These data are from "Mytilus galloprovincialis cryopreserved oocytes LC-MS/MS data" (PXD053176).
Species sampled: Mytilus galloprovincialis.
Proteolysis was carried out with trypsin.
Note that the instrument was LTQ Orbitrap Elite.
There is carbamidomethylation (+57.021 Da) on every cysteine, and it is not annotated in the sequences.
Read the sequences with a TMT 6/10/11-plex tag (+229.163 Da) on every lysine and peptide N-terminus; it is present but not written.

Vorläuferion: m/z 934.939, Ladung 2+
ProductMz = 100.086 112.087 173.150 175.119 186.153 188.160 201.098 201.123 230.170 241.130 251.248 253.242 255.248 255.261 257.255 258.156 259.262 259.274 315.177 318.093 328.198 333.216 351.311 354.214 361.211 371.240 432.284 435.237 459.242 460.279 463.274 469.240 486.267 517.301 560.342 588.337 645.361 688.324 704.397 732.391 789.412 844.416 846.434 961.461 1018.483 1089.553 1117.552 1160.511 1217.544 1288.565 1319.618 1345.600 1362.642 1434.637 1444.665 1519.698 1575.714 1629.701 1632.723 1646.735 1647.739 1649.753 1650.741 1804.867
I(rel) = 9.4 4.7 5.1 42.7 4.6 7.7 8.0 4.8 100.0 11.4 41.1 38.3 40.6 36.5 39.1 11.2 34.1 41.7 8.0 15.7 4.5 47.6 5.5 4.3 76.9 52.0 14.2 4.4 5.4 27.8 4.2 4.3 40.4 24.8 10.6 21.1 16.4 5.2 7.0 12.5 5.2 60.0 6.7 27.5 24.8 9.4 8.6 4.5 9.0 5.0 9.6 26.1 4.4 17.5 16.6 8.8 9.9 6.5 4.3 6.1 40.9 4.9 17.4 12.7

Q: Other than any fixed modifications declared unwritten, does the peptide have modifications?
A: Yes. Modification(s): oxidation on M16.

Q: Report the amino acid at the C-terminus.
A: Arginine (R)

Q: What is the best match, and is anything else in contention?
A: MVGAGSGGDGVSDDIM[Oxidation]R [99%]

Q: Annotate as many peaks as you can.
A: y(1) (175.119); y(3) (435.237); b(1) (361.211); b(2) (460.279); b(3) (517.301); b(4) (588.337); b(5) (645.361); b(6) (732.391); b(7) (789.412); b(8) (846.434); b(9) (961.461); b(10) (1018.483); b(11) (1117.552); b(13) (1319.618); b(14) (1434.637); y(2)-CH4SO (258.156); y(3)-CH4SO (371.240); y(4)-CH4SO (486.267); y(6)-CH4SO (688.324); y(8)-CH4SO (844.416); y(12)-CH4SO (1160.511); y(13)-CH4SO (1217.544); y(15)-CH4SO (1345.600); y(16)-CH4SO (1444.665); a(1) (333.216); a(2) (432.284); a(4) (560.342); a(6) (704.397); a(11) (1089.553); internal SDD (318.093); imm. R-NH3 (112.087); intact tag (230.170)

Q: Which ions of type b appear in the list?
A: b1, b2, b3, b4, b5, b6, b7, b8, b9, b10, b11, b13 and b14.

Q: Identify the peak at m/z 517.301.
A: Assignment for m/z 517.301: b(3), i.e. the first 3 residues (MVG), charge 1+.